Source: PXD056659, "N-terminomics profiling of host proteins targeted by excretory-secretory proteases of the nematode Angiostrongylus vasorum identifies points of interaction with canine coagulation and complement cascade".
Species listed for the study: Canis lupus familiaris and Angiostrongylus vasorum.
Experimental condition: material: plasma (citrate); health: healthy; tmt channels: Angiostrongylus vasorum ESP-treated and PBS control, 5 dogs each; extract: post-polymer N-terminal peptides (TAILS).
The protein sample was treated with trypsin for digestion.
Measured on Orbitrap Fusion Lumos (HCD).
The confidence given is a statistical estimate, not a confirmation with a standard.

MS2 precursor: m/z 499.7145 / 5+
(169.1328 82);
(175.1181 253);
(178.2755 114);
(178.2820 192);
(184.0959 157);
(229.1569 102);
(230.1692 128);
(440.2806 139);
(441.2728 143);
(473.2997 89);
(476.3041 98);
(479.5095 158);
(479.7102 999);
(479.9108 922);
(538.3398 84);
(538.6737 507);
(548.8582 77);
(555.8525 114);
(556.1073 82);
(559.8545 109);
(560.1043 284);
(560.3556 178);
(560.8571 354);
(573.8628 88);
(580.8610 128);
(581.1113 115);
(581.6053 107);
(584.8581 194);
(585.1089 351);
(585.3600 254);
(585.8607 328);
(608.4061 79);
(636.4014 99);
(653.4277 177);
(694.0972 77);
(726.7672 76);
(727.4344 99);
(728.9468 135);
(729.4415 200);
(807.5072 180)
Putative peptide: [TMT6plex]-ARPVK[Succinyl]PVASQK[TMT6plex]K[TMT6plex]LER
Certainty: 0.40
Alternative assignments: something unlisted, 0.60
Matched peaks:
m/z 538.67: y10^3+
m/z 175.12: y1
m/z 807.51: y10^2+
m/z 653.43: b4
m/z 441.27: b5^2+
m/z 440.28: b2-NH3
m/z 230.17: tag ion
m/z 229.16: b2^2+
m/z 636.40: b4-NH3
m/z 473.30: y8^3+